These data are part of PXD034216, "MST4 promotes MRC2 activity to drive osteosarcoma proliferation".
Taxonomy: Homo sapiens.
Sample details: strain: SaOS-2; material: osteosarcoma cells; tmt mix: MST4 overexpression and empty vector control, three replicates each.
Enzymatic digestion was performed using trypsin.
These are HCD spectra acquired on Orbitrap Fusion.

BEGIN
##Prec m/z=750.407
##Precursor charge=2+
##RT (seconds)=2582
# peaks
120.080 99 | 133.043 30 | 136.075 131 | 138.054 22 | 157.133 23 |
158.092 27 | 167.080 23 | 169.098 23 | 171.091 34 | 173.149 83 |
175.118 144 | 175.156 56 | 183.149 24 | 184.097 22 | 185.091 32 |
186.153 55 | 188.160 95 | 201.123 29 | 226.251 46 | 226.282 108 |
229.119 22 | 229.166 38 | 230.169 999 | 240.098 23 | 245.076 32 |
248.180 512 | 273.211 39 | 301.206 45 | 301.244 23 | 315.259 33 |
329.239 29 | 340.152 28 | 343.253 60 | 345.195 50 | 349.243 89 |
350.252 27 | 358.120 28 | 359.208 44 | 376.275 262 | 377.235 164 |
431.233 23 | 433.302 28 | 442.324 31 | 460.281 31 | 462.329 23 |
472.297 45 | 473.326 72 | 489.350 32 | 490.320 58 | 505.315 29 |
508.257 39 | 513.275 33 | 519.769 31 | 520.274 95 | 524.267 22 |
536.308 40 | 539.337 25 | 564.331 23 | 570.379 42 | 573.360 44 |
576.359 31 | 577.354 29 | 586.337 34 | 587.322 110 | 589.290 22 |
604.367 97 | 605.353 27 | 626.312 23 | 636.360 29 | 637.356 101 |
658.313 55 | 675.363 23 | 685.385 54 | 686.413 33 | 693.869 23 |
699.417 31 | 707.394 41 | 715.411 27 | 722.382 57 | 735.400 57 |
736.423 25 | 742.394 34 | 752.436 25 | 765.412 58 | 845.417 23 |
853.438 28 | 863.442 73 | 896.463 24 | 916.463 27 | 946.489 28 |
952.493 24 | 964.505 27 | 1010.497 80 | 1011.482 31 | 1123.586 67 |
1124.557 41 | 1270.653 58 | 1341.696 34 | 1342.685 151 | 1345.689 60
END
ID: [+229.1629]-FINMQTC[+57.0215]K[+229.1629] [firm, 99%]
Chemical formula: C60[13C]8H112N14[15N]2O17S2; Calculated mass: 1498.8042 Da; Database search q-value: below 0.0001; Taxon: Homo sapiens; Measured neutral mass: 1498.799 Da
Interpreted peaks:
ion	m/z
imm. F	120.080
imm. C(cam)	133.043
whole tag	230.169
a1	349.243
y1	376.275
b1	377.235
a2	462.329
b2	490.320
y2	536.308
b3	604.367
y3	637.356
b4	735.400
y4	765.412
y5	896.463
b6-H2O	946.489
b6	964.505
y6	1010.497
y7	1123.586
b7	1124.557